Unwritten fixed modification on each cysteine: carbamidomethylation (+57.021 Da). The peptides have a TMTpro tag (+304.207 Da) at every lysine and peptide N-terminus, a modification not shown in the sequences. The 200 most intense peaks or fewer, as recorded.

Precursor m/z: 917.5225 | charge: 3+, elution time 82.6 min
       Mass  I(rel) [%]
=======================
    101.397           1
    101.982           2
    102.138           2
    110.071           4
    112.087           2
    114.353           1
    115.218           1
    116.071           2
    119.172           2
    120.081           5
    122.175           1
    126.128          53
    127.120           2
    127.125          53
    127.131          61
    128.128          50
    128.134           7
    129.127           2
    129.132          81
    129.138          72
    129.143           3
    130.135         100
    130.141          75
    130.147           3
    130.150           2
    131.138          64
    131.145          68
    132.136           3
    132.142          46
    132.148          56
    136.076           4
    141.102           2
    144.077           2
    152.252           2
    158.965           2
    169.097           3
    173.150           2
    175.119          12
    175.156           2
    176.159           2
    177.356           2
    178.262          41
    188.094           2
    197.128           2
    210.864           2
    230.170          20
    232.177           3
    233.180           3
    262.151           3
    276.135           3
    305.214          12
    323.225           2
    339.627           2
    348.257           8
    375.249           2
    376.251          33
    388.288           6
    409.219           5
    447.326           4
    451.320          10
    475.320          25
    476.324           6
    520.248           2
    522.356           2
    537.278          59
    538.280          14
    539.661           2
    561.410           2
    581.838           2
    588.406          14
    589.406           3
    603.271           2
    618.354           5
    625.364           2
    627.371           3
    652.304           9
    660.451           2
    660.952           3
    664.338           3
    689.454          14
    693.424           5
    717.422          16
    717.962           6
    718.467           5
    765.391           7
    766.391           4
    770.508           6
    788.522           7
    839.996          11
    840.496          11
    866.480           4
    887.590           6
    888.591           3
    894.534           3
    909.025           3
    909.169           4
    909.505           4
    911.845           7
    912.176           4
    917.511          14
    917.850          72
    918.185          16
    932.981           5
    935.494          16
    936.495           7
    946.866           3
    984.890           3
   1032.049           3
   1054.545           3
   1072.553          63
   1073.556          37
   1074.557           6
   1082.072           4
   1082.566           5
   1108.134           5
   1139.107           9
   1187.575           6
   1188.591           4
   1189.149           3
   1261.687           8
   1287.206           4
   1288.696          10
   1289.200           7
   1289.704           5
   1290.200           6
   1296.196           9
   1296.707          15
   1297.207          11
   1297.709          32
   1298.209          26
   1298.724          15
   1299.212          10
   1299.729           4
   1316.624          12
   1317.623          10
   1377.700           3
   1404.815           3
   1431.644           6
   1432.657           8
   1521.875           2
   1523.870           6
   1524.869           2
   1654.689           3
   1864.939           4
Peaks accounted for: 175.119: y1; 262.151: y2; 409.219: y3; 537.278: y4; 652.304: y5; 765.391: y6; 935.494: y8; 1072.553: y9; 1187.575: y10; 1316.624: y11; 1431.644: y12; 1082.072: y16++; 376.251: b1; 475.320: b2; 588.406: b3; 689.454: b4; 788.522: b5; 887.590: b6; 660.451: b7++; 717.962: b8++; 839.996: b10++; 520.248: y4-NH3; 1054.545: y9-H2O; 770.508: b5-H2O; 348.257: a1; 447.326: a2; 911.845: p-NH3+++; 917.511: p+++; 276.135: QF internal; 110.071: immonium H; 112.087: immonium R-NH3; 120.081: immonium F; 305.214: cleaved tag; 126.128: reporter; 127.120: reporter; 127.125: reporter; 127.131: reporter; 128.128: reporter; 128.134: reporter; 129.127: reporter; 129.132: reporter; 129.138: reporter; 129.143: reporter; 130.135: reporter; 130.141: reporter; 130.147: reporter; 131.138: reporter; 131.145: reporter; 132.136: reporter; 132.142: reporter; 132.148: reporter; 476.324: b2 isotope; 538.280: y4 isotope; 589.406: b3 isotope; 660.952: b7++ isotope; 718.467: b8++ isotope; 766.391: y6 isotope; 840.496: b10++ isotope; 888.591: b6 isotope; 912.176: p-NH3+++ isotope; 936.495: y8 isotope; 1073.556: y9 isotope; 1074.557: y9 2nd isotope; 1082.566: y16++ isotope; 1317.623: y11 isotope; 1432.657: y12 isotope
ID: AVLTVVKDEDHGILDQFSR
Assignment confidence: 0.90
Chemical formula: C110[13C]14H202N28[15N]4O37
Explained intensity: 72%
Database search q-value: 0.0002
Taxon: Mus musculus
Order not shown by the fragments: G12-I13

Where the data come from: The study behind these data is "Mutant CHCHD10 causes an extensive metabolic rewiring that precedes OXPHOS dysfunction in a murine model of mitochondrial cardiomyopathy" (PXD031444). Sampled organism(s): Mus musculus. Proteolytic enzyme: trypsin. Instrument: Orbitrap Fusion Lumos; fragmentation: HCD.